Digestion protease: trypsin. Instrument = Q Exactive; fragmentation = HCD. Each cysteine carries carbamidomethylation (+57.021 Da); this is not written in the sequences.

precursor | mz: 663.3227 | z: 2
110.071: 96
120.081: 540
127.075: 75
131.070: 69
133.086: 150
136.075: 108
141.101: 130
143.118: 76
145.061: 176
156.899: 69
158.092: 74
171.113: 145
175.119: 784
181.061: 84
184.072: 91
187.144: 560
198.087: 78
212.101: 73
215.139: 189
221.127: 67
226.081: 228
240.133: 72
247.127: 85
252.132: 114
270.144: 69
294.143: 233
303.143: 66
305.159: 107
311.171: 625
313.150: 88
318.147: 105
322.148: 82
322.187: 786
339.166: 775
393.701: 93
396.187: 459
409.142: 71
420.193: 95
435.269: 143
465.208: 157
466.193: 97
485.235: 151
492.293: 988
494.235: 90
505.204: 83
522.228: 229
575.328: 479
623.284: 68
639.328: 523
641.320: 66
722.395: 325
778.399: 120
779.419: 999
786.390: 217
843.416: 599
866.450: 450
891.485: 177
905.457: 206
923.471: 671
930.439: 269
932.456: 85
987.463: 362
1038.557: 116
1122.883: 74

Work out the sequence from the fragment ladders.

The 2+ precursor ion, m/z 663.3227, has neutral mass 1324.631 Da.

y series | from C-terminus | start H2O + H+ (19.018):
y1 175.119: +156.101 = R
y2 322.187: +147.068 = F
y3 435.269: +113.082 = L/I
y4 492.293: +57.024 = G
y5 639.328: +147.035 = M(+15.99)
y6 786.390: +147.062 = F
y7 843.416: +57.026 = G
y8 930.439: +87.023 = S
y9 987.463: +57.024 = G
From the last y ion up to MH+: 338.18 = unidentified residues

From the N-terminus, the b series, with one proton (1.007) as its origin:
b(n) 226.081: +225.074 = unidentified residues
b(n) 339.166: +113.085 = L/I
b(n) 396.187: +57.021 = G

Reading, N- to C-terminus: <gap 225.074>LGSGFM[Oxidation]GLFR (unresolved stretches are given as masses). L = Leu or Ile.

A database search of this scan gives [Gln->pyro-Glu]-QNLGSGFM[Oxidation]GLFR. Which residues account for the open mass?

- [Gln->pyro-Glu]-QN: calculated 225.075, observed 225.074
The peptide's calculated mass is 1324.623 Da.

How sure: 99%
What each peak is:
175.119,y1+
322.187,y2+
435.269,y3+
492.293,y4+
639.328,y5+
786.390,y6+
393.701,y6++
843.416,y7+
930.439,y8+
987.463,y9+
494.235,y9++
226.081,b2+
339.166,b3+
396.187,b4+
158.092,y1-NH3+
305.159,y2-NH3+
575.328,y5-CH4SO+
722.395,y6-CH4SO+
779.419,y7-CH4SO+
866.450,y8-CH4SO+
923.471,y9-CH4SO+
485.235,y9-H2O++
465.208,b5-H2O+
466.193,b5-NH3+
522.228,b6-H2O+
198.087,a2+
311.171,a3+
143.118,internal LG-CO
145.061,internal GS
171.113,internal LG
318.147,internal M[Oxidation]GL
120.081,Imm-F